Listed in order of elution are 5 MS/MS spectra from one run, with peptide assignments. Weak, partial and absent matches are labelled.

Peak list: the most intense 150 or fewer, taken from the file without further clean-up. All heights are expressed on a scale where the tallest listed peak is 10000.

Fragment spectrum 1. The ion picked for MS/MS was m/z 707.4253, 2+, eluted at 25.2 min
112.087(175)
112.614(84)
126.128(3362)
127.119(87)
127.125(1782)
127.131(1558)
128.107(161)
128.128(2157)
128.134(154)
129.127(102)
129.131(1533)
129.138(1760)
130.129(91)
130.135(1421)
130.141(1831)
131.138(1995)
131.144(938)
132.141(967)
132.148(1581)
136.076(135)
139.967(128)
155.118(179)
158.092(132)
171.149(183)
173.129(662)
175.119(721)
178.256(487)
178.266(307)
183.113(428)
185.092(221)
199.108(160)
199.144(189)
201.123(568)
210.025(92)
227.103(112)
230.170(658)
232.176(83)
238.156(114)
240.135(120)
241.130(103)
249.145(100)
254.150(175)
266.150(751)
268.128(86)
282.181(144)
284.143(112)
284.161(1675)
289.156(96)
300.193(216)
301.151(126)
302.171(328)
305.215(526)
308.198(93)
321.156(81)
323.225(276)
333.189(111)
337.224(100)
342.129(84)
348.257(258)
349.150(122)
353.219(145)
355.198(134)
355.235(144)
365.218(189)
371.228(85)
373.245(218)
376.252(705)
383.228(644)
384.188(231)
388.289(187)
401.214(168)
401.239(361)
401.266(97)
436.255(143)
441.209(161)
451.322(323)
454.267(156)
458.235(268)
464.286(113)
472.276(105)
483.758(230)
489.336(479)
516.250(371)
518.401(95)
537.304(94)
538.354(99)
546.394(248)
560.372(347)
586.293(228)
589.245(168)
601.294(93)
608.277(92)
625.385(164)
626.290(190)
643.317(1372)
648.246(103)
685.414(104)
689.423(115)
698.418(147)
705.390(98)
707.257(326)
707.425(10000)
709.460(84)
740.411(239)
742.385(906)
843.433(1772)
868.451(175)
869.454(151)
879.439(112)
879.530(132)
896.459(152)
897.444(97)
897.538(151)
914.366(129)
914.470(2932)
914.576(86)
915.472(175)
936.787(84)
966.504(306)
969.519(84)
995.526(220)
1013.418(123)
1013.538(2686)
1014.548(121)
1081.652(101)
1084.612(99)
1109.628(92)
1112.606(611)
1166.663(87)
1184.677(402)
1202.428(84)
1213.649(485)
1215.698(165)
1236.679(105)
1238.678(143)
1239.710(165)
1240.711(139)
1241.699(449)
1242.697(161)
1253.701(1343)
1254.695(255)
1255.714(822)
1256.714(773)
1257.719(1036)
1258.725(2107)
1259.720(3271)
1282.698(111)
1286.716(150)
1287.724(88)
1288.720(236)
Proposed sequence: no confident match

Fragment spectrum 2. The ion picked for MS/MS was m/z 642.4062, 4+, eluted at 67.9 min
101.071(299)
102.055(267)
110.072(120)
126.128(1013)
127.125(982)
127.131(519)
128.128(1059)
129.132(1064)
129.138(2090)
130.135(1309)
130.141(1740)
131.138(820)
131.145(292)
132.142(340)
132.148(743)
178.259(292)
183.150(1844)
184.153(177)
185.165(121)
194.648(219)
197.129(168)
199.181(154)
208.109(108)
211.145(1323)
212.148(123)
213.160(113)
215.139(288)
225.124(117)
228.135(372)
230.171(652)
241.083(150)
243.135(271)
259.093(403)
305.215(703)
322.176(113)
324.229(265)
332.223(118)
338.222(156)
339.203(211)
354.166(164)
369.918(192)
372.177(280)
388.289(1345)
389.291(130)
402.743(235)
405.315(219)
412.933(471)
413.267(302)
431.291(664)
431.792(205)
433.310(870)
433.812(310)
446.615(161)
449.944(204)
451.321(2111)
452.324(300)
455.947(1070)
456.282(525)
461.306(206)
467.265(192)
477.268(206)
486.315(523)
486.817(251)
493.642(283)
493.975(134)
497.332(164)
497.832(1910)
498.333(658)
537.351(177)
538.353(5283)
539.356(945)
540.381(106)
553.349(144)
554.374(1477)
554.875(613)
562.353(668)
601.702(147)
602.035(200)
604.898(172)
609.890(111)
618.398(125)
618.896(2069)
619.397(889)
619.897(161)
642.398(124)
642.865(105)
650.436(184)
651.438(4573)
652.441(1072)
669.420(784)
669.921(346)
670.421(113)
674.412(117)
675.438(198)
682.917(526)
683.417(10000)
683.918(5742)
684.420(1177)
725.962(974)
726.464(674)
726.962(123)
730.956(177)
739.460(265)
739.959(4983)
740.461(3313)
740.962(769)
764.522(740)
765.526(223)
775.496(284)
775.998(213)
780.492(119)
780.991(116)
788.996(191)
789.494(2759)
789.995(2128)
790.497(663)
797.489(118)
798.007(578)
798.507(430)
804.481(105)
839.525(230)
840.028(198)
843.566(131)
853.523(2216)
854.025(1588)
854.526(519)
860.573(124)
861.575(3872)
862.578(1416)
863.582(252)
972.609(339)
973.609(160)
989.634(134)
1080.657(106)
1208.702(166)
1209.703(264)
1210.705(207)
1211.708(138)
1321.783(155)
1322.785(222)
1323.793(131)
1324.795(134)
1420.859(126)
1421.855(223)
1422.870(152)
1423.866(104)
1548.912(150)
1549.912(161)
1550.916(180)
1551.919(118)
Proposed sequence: [TMTpro]-KK[TMTpro]ELEEIVQPIISK[TMTpro]
P(correct): 0.95
Competing matches: n/a
Peaks accounted for: 451.321 = y1 | 538.353 = y2 | 651.438 = y3 | 764.522 = y4 | 861.575 = y5 | 431.291 = y5²⁺ | 989.634 = y6 | 433.310 = b1 | 497.832 = b3²⁺ | 332.223 = b3³⁺ | 554.374 = b4²⁺ | 369.918 = b4³⁺ | 618.896 = b5²⁺ | 412.933 = b5³⁺ | 683.417 = b6²⁺ | 455.947 = b6³⁺ | 739.959 = b7²⁺ | 493.642 = b7³⁺ | 789.494 = b8²⁺ | 853.523 = b9²⁺ | 601.702 = b10³⁺ | 843.566 = y5-H2O | 972.609 = y6-NH3 | 486.315 = y6-H2O²⁺ | 609.890 = b5-H2O²⁺ | 674.412 = b6-H2O²⁺ | 730.956 = b7-H2O²⁺ | 780.492 = b8-H2O²⁺ | 405.315 = a1 | 183.150 = internal PI-CO | 185.165 = internal IV-CO | 211.145 = internal PI | 213.160 = internal IV | 215.139 = internal EL-CO | 225.124 = internal EL-H2O | 228.135 = internal VQ | 241.083 = internal EE-H2O | 243.135 = internal EL | 259.093 = internal EE | 324.229 = internal PII | 339.203 = internal QPI | 354.166 = internal ELE-H2O | 372.177 = internal ELE | 562.353 = internal K[TMTpro]E | 675.438 = internal K[TMTpro]EL | 804.481 = internal K[TMTpro]ELE | 101.071 = Q immonium | 102.055 = E immonium | 305.215 = cleaved tag | 126.128 = reporter ion | 127.125 = reporter ion | 127.131 = reporter ion | 128.128 = reporter ion | 129.132 = reporter ion | 129.138 = reporter ion | 130.135 = reporter ion | 130.141 = reporter ion | 131.138 = reporter ion | 131.145 = reporter ion | 132.142 = reporter ion | 132.148 = reporter ion | 184.153 = internal PI-CO+i | 212.148 = internal PI+i | 413.267 = b5³⁺+i | 431.792 = y5²⁺+i | 452.324 = y1+i | 456.282 = b6³⁺+i | 486.817 = y6-H2O²⁺+i | 493.975 = b7³⁺+i | 498.333 = b3²⁺+i | 539.356 = y2+i | 554.875 = b4²⁺+i | 602.035 = b10³⁺+i | 619.397 = b5²⁺+i | 619.897 = b5²⁺+2i | 652.441 = y3+i | 683.918 = b6²⁺+i | 684.420 = b6²⁺+2i | 740.461 = b7²⁺+i | 740.962 = b7²⁺+2i | 765.526 = y4+i | 780.991 = b8-H2O²⁺+i | 789.995 = b8²⁺+i | 790.497 = b8²⁺+2i | 854.025 = b9²⁺+i | 854.526 = b9²⁺+2i | 862.578 = y5+i | 863.582 = y5+2i | 973.609 = y6-NH3+i

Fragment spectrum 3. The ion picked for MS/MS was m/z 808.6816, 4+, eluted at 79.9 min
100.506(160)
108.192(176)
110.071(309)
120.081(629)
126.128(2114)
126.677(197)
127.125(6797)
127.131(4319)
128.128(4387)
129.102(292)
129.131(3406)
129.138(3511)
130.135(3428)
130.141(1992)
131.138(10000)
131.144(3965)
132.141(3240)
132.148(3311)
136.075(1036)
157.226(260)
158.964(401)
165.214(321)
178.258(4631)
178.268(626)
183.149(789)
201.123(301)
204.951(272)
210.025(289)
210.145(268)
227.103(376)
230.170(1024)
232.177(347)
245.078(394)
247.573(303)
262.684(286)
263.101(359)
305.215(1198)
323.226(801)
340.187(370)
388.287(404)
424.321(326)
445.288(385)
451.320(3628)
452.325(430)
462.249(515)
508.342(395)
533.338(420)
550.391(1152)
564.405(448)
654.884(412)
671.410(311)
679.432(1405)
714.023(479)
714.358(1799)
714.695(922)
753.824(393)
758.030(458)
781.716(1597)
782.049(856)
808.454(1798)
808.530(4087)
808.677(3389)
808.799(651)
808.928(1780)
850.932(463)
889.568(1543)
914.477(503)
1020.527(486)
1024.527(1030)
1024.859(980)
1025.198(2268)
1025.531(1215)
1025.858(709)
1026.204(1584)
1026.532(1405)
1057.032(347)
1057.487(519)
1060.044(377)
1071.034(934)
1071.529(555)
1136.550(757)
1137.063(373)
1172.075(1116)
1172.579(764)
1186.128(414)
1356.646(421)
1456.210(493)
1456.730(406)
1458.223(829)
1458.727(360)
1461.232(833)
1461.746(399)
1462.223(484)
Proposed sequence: [TMTpro]-WK[TMTpro]AANEAGYFNEEMAPIEVK[TMTpro] plus a sodium ion in place of a proton (+21.982 Da), site not determined
P(correct): 0.40
Competing matches: another sequence or form (prob. 0.60)
Peaks accounted for: 451.320 = y1 | 550.391 = y2 | 679.432 = y3 | 889.568 = y5 | 445.288 = y5²⁺ | 914.477 = y19³⁺ | 533.338 = b4²⁺ | 654.884 = b6²⁺ | 1071.034 = b13²⁺ | 1136.550 = b14²⁺ | 1172.075 = b15²⁺ | 808.677 = prec⁴⁺ | 340.187 = internal PIE | 120.081 = F immonium | 136.075 = Y immonium | 305.215 = cleaved tag | 126.128 = reporter ion | 127.125 = reporter ion | 127.131 = reporter ion | 128.128 = reporter ion | 129.131 = reporter ion | 129.138 = reporter ion | 130.135 = reporter ion | 130.141 = reporter ion | 131.138 = reporter ion | 131.144 = reporter ion | 132.141 = reporter ion | 132.148 = reporter ion | 452.325 = y1+i | 808.928 = prec⁴⁺+i | 1071.529 = b13²⁺+i | 1172.579 = b15²⁺+i

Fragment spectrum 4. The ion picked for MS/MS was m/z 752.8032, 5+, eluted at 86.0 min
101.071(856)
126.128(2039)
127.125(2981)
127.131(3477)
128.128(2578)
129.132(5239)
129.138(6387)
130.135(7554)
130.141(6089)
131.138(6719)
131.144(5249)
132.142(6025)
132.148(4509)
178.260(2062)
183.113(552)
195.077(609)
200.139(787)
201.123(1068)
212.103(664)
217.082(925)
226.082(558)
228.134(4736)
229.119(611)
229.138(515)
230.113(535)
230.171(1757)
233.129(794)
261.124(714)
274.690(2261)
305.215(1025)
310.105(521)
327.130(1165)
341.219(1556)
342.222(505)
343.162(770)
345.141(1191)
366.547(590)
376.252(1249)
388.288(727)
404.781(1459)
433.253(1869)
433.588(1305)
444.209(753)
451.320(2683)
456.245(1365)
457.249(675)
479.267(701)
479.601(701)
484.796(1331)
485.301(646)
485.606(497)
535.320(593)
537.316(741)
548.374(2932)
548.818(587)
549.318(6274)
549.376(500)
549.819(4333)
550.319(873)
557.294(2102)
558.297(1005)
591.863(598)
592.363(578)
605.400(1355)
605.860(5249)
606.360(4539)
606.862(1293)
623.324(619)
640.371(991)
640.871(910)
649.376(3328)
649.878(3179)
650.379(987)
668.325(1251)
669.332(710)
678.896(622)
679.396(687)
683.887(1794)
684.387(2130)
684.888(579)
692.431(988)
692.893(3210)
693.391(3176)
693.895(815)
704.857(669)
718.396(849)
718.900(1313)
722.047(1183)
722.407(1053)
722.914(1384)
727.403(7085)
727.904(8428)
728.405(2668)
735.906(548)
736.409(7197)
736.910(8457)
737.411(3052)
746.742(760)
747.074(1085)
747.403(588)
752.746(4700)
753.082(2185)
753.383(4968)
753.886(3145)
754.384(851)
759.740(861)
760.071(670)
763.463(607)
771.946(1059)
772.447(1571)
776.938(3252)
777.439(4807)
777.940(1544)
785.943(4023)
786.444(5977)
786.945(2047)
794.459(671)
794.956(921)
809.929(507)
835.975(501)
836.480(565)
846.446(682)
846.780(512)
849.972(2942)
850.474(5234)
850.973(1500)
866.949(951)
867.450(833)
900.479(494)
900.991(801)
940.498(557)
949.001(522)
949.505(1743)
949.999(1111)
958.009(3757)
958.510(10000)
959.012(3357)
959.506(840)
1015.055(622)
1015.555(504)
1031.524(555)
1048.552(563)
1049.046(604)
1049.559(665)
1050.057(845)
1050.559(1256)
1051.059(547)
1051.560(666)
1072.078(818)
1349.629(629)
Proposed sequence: [TMTpro]-AK[TMTpro]C[Carbamidomethyl]ELSSSVQTDINLPYLTMDASGPK[TMTpro] with a sodium ion in place of a proton (+21.982 Da) (unlocalised)
P(correct): 0.90
Competing matches: n/a
Peaks accounted for: 451.320 = y1 | 548.374 = y2 | 274.690 = y2²⁺ | 605.400 = y3 | 692.431 = y4 | 763.463 = y5 | 900.479 = y6 | 1031.524 = y7 | 623.324 = y9²⁺ | 704.857 = y10²⁺ | 809.929 = y12²⁺ | 866.949 = y13²⁺ | 376.252 = b1 | 404.781 = b2²⁺ | 484.796 = b3²⁺ | 549.318 = b4²⁺ | 605.860 = b5²⁺ | 649.376 = b6²⁺ | 692.893 = b7²⁺ | 736.409 = b8²⁺ | 785.943 = b9²⁺ | 849.972 = b10²⁺ | 958.009 = b12²⁺ | 640.371 = b6-H2O²⁺ | 683.887 = b7-H2O²⁺ | 727.403 = b8-H2O²⁺ | 776.938 = b9-H2O²⁺ | 949.001 = b12-H2O²⁺ | 949.505 = b12-NH3²⁺ | 183.113 = internal LS-H2O | 200.139 = internal VQ-CO | 201.123 = internal LS | 212.103 = internal QT-H2O | 217.082 = internal TD | 228.134 = internal VQ | 229.119 = internal DI | 230.113 = internal QT | 233.129 = internal PY-CO | 261.124 = internal PY | 327.130 = internal QTD-H2O | 341.219 = internal INL | 343.162 = internal DIN | 345.141 = internal QTD | 444.209 = internal VQTD | 456.245 = internal DINL | 101.071 = Q immonium | 305.215 = cleaved tag | 126.128 = reporter ion | 127.125 = reporter ion | 127.131 = reporter ion | 128.128 = reporter ion | 129.132 = reporter ion | 129.138 = reporter ion | 130.135 = reporter ion | 130.141 = reporter ion | 131.138 = reporter ion | 131.144 = reporter ion | 132.142 = reporter ion | 132.148 = reporter ion | 229.138 = internal VQ+i | 342.222 = internal INL+i | 457.249 = internal DINL+i | 485.301 = b3²⁺+i | 549.376 = y2+i | 549.819 = b4²⁺+i | 550.319 = b4²⁺+2i | 606.360 = b5²⁺+i | 606.862 = b5²⁺+2i | 640.871 = b6-H2O²⁺+i | 649.878 = b6²⁺+i | 650.379 = b6²⁺+2i | 684.387 = b7-H2O²⁺+i | 684.888 = b7-H2O²⁺+2i | 693.391 = b7²⁺+i | 693.895 = b7²⁺+2i | 727.904 = b8-H2O²⁺+i | 728.405 = b8-H2O²⁺+2i | 736.910 = b8²⁺+i | 737.411 = b8²⁺+2i | 777.439 = b9-H2O²⁺+i | 777.940 = b9-H2O²⁺+2i | 786.444 = b9²⁺+i | 786.945 = b9²⁺+2i | 850.474 = b10²⁺+i | 850.973 = b10²⁺+2i | 867.450 = y13²⁺+i | 949.999 = b12-NH3²⁺+i

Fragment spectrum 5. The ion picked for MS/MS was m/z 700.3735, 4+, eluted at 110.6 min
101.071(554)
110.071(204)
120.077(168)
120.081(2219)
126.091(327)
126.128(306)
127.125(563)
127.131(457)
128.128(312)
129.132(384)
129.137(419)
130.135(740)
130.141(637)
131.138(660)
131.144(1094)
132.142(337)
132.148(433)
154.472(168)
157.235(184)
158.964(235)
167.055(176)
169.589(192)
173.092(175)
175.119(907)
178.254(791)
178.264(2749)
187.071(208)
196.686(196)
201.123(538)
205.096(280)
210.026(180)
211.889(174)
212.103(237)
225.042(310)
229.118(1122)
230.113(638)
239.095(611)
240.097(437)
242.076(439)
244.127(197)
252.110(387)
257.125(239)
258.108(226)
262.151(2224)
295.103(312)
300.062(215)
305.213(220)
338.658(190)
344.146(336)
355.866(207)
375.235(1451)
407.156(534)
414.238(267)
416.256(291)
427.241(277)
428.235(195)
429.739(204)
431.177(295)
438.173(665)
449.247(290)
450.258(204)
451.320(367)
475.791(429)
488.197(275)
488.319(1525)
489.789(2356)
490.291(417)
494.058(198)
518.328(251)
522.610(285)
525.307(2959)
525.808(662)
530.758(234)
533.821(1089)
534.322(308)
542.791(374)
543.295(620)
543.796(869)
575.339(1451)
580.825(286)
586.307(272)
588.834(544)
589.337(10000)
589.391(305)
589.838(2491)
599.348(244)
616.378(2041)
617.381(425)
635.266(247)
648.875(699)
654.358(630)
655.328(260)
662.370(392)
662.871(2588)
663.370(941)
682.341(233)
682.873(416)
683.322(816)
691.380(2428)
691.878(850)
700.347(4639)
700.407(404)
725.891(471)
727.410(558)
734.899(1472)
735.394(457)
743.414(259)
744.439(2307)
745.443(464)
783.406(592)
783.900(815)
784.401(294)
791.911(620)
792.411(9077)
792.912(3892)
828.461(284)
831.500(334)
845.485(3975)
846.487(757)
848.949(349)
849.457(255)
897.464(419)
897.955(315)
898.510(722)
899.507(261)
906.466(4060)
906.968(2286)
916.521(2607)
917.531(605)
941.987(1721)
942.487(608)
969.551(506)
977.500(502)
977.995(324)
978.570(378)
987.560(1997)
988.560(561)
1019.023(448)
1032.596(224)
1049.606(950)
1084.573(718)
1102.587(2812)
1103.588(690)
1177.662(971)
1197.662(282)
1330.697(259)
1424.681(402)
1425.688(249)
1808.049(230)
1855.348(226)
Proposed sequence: [TMTpro]-REVAAFAQFGSDLDAATQQLLSR
P(correct): 0.99
Competing matches: n/a
Peaks accounted for: 175.119 = y1 | 262.151 = y2 | 375.235 = y3 | 488.319 = y4 | 616.378 = y5 | 744.439 = y6 | 845.485 = y7 | 916.521 = y8 | 987.560 = y9 | 1102.587 = y10 | 1330.697 = y12 | 831.500 = b5 | 416.256 = b5²⁺ | 978.570 = b6 | 489.789 = b6²⁺ | 1049.606 = b7 | 525.307 = b7²⁺ | 1177.662 = b8 | 589.337 = b8²⁺ | 662.871 = b9²⁺ | 691.380 = b10²⁺ | 734.899 = b11²⁺ | 792.411 = b12²⁺ | 848.949 = b13²⁺ | 906.466 = b14²⁺ | 941.987 = b15²⁺ | 977.500 = b16²⁺ | 599.348 = y5-NH3 | 727.410 = y6-NH3 | 828.461 = y7-NH3 | 414.238 = y7-H2O²⁺ | 898.510 = y8-H2O | 969.551 = y9-H2O | 1084.573 = y10-H2O | 542.791 = y10-H2O²⁺ | 1197.662 = y11-H2O | 580.825 = b8-NH3²⁺ | 654.358 = b9-NH3²⁺ | 682.873 = b10-NH3²⁺ | 725.891 = b11-H2O²⁺ | 783.406 = b12-H2O²⁺ | 783.900 = b12-NH3²⁺ | 897.464 = b14-H2O²⁺ | 897.955 = b14-NH3²⁺ | 1019.023 = b17-H2O²⁺ | 173.092 = internal AT | 187.071 = internal DA | 201.123 = internal LS | 205.096 = internal FG | 212.103 = internal TQ-H2O | 229.118 = internal EV | 230.113 = internal TQ | 257.125 = internal QQ | 258.108 = internal DAA | 344.146 = internal DLD | 407.156 = internal FGSD | 431.177 = internal SDLD | 101.071 = Q immonium | 120.081 = F immonium | 305.213 = cleaved tag | 126.128 = reporter ion | 127.125 = reporter ion | 127.131 = reporter ion | 128.128 = reporter ion | 129.132 = reporter ion | 129.137 = reporter ion | 130.135 = reporter ion | 130.141 = reporter ion | 131.138 = reporter ion | 131.144 = reporter ion | 132.142 = reporter ion | 132.148 = reporter ion | 490.291 = b6²⁺+i | 525.808 = b7²⁺+i | 589.838 = b8²⁺+i | 617.381 = y5+i | 663.370 = b9²⁺+i | 691.878 = b10²⁺+i | 735.394 = b11²⁺+i | 745.443 = y6+i | 784.401 = b12-NH3²⁺+i | 792.912 = b12²⁺+i | 846.487 = y7+i | 849.457 = b13²⁺+i | 899.507 = y8-H2O+i | 906.968 = b14²⁺+i | 917.531 = y8+i | 942.487 = b15²⁺+i | 977.995 = b16²⁺+i | 988.560 = y9+i | 1103.588 = y10+i

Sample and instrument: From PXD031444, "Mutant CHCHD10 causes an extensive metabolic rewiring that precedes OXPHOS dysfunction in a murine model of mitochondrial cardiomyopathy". The sample was sourced from Mus musculus. The sample: material: heart. Peptides were generated by digestion with trypsin. Data were collected with HCD fragmentation on Orbitrap Fusion Lumos.